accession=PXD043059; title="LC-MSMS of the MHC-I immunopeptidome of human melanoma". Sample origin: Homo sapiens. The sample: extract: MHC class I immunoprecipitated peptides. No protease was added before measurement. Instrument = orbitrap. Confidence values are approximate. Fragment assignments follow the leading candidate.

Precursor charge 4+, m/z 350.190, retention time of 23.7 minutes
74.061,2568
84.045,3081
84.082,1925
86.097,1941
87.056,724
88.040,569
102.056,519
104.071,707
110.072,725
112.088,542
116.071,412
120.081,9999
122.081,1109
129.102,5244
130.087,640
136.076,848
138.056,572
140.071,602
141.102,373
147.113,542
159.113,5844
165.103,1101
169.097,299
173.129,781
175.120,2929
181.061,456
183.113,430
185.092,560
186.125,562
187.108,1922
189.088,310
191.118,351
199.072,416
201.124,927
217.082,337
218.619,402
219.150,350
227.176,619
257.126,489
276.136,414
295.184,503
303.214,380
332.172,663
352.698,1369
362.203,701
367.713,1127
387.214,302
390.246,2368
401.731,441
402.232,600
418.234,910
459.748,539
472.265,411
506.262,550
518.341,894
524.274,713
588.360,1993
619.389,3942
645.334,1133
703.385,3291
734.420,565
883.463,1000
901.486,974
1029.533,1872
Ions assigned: [(175.12, "y1"), (303.21, "y2"), (390.25, "y3"), (518.34, "y4"), (619.39, "y5"), (734.42, "y6"), (367.71, "y6++"), (418.23, "y7++"), (187.11, "b2"), (459.75, "y8-H2O++"), (524.27, "y9-NH3++"), (169.10, "b2-H2O"), (159.11, "a2"), (189.09, "TD-CO internal"), (199.07, "TD-H2O internal"), (217.08, "TD internal"), (276.14, "FQ internal"), (74.06, "imm. T"), (84.05, "imm. Q-NH3"), (84.08, "imm. K-NH3"), (88.04, "imm. D"), (112.09, "imm. R-NH3"), (120.08, "imm. F")]
Putative peptide: SVFQTTDTKSKR (0.99)
Modified residues: none; Formula: C59H100N18O21; Calculated mass: 1396.7310 Da; Organism: Homo sapiens; Measured neutral mass: 1396.731 Da